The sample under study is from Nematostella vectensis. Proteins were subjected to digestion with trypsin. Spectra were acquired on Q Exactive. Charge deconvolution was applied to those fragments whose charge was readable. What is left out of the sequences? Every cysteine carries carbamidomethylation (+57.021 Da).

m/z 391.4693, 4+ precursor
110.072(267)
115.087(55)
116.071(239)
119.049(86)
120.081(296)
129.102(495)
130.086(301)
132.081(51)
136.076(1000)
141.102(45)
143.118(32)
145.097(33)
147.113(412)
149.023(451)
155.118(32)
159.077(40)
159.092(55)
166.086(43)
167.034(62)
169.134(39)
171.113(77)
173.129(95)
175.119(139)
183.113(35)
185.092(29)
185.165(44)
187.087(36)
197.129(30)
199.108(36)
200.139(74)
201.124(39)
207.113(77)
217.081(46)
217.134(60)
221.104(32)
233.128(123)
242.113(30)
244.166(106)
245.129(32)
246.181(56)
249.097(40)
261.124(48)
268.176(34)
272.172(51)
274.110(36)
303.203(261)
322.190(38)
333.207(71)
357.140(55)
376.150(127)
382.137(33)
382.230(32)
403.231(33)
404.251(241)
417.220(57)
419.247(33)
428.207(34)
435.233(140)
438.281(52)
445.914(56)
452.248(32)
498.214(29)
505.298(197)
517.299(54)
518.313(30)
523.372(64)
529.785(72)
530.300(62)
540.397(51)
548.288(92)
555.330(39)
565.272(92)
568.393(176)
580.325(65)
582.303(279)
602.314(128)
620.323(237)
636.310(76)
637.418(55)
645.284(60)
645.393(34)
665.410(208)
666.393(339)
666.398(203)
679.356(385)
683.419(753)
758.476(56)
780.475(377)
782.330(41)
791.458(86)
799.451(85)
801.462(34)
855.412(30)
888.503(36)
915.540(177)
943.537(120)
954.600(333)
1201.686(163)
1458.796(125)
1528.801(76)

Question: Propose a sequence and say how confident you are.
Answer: KRLGLDPYDTTGVK
Confidence: 99%
Also possible: none in contention

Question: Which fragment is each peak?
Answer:
129.102 y1-H2O
130.086 y1-NH3
136.076 Y immonium
143.118 LG-CO internal
147.113 y1
159.077 TG internal
171.113 LG internal
217.081 DT internal
233.128 PY-CO internal
246.181 y2
261.124 PY internal
268.176 b2-NH3
303.203 y3
333.207 b6-H2O++
376.150 DPY internal
382.230 b7-NH3++
404.251 y4
438.281 b4-NH3
505.298 y5
529.785 b9++
540.397 a5
568.393 b5
602.314 y6-H2O
620.323 y6
665.410 b6-H2O
666.393 b6-NH3
683.419 b6
780.475 b7
915.540 a8
943.537 b8

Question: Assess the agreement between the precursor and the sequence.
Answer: The m/z calculates to 391.4689, so the error is +1.1 ppm.

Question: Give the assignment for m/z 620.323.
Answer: Peak m/z 620.323 -> y6: the last 6 residues (DTTGVK), charge 1+.

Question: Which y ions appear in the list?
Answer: y1, y2, y3, y4, y5 and y6.

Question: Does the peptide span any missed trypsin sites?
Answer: 2 missed: after K1 and R2.